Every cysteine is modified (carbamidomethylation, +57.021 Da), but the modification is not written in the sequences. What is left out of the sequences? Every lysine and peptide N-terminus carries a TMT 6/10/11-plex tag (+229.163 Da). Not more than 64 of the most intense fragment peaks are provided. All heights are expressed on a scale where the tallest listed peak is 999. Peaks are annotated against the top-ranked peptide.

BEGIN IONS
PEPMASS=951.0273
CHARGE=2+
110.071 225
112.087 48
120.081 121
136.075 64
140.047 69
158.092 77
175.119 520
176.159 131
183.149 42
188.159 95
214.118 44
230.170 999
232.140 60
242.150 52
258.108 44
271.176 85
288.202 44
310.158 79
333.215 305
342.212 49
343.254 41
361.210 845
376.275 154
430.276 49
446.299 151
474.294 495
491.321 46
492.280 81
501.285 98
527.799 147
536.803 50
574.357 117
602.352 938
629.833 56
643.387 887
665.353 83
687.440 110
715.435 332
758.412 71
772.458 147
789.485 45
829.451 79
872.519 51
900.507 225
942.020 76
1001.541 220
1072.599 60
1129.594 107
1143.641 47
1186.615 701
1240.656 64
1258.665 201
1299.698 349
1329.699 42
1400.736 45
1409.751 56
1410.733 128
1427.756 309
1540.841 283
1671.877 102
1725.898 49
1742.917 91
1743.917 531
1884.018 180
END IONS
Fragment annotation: 175.119 y1, 288.202 y2, 430.276 y4, 643.387 y7, 758.412 y8, 829.451 y9, 1001.541 y11, 1129.594 y12, 1186.615 y13, 1299.698 y14, 1427.756 y15, 1540.841 y16, 361.210 b1, 474.294 b2, 602.352 b3, 715.435 b4, 772.458 b5, 900.507 b6, 1072.599 b8, 1143.641 b9, 1258.665 b10, 1329.699 b11, 1400.736 b12, 158.092 y1-NH3, 271.176 y2-NH3, 342.212 y3-NH3, 1409.751 y15-H2O, 1410.733 y15-NH3, 1240.656 b10-H2O, 333.215 a1, 446.299 a2, 574.357 a3, 687.440 a4, 872.519 a6, 942.020 p-H2O++, 214.118 int AAA, 242.150 int IQ, 258.108 int AAD, 112.087 immonium R-NH3, 230.170 whole tag
Proposed sequence: MIQIGQTAADAAAAALR (0.99)
Modifications: only the fixed ones
Elemental formula: C78[13C]4H142N23[15N]O25S
Precursor mass error: -0.1 ppm
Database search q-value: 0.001
Protein match: Uncharacterized protein (NEMVEDRAFT_v1g160405, A7RM62)
Protein positions: 252-268
Species: Nematostella vectensis
Neutral mass: 1900.040 Da
Stretches of unproven order: T7-A8

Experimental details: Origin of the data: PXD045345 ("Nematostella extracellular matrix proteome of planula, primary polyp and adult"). The sample derives from Nematostella vectensis. Sample details: material: decellularized mesoglea (extracellular matrix). Digest: trypsin. Source instrument: Q Exactive.